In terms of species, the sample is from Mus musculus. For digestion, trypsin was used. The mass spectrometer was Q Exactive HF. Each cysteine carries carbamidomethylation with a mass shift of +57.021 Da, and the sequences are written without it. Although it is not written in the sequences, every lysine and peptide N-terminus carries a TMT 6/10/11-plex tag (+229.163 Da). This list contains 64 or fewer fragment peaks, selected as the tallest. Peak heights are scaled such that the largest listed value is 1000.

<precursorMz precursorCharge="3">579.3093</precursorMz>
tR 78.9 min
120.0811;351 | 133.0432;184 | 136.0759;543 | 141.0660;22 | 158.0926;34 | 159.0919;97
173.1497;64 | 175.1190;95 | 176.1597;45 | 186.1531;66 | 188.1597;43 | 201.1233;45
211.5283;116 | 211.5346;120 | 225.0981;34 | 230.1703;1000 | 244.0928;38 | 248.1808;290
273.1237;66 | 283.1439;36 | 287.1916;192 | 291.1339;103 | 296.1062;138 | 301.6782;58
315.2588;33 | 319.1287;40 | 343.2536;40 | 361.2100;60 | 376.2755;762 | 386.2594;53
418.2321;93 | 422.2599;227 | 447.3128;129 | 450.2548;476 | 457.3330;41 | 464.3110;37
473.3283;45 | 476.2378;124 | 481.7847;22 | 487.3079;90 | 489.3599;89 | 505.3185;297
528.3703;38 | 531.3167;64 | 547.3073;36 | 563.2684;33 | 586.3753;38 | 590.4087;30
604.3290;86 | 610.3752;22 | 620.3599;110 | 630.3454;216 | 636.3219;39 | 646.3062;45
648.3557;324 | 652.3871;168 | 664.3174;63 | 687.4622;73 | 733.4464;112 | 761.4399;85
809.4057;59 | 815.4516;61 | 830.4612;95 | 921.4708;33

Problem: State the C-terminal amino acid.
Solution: K, that is, lysine.

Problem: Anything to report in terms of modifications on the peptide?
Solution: No.

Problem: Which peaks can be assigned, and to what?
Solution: 376.2755 [y1+ +K], 505.3185 [y2+ +E], 652.3871 [y3+ +F], 815.4516 [y4+ +Y], 287.1916 [b1+ +G], 450.2548 [b2+ +Y], 547.3073 [b3+ +P], 648.3557 [b4+ +T], 761.4399 [b5+ +I], 921.4708 [b6+ +C], 487.3079 [y2-H2O+], 630.3454 [b4-H2O+], 422.2599 [a2+], 620.3599 [a4+], 733.4464 [a5+], 120.0811 [imm(F)], 133.0432 [imm(C(cam))], 136.0759 [imm(Y)], 230.1703 [tag ion]

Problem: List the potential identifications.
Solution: GYPTICYFEK
How sure: very strong

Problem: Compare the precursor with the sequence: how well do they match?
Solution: Expected m/z 579.3092; deviation +0.2 ppm.

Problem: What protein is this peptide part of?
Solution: Protein disulfide-isomerase A5 (Pdia5, Q921X9), residues 224 to 233.

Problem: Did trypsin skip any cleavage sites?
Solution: No site was missed.